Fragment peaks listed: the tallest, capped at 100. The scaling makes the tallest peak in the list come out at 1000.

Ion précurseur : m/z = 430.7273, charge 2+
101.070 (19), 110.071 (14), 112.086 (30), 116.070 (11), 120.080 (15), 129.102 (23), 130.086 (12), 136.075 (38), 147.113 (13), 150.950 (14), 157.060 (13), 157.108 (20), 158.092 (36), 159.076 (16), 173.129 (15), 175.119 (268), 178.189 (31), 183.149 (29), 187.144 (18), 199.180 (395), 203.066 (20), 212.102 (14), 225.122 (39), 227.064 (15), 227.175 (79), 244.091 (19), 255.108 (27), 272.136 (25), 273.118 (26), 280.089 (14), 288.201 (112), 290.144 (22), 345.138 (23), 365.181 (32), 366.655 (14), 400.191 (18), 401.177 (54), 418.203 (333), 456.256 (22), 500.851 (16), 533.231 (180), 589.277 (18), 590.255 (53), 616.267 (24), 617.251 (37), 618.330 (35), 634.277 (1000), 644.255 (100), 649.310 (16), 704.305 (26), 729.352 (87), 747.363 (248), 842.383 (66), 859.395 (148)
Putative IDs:
  LLTDQDR | 99%
Formula: C35H61N11O14
Calculated monoisotopic mass: 859.4399 Da
Explained intensity: 74%
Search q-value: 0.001
Precursor neutral mass: 859.440 Da
Order not shown by the fragments: none
Peak labels: 634.277 [y5] | 199.180 [a2] | 418.203 [y3] | 175.119 [y1] | 747.363 [y6] | 533.231 [y4] | 729.352 [y6-18] | 227.175 [b2] | 401.177 [y3-17] | 617.251 [y5-17] | 158.092 [y1-17] | 365.181 [y6-18^2+] | 112.086 [R-17 immonium] | 273.118 [y2-17] | 272.136 [y2-18] | 616.267 [y5-18] | 345.138 [int TDQ] | 290.144 [y2] | 157.108 [y1-18] | 101.070 [Q immonium] | 244.091 [int DQ] | 400.191 [y3-18]

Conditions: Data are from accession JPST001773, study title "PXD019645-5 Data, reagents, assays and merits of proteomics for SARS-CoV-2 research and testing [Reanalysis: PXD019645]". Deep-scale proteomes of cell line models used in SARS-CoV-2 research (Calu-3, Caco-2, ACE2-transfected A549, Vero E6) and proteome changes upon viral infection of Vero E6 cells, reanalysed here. Cell lysate digested and fractionated offline (about 48 fractions); fractions analysed by LC-MS/MS on an Orbitrap Fusion Lumos, processed with MaxQuant. Enzyme used for proteolysis: trypsin. Measured on Orbitrap Fusion Lumos.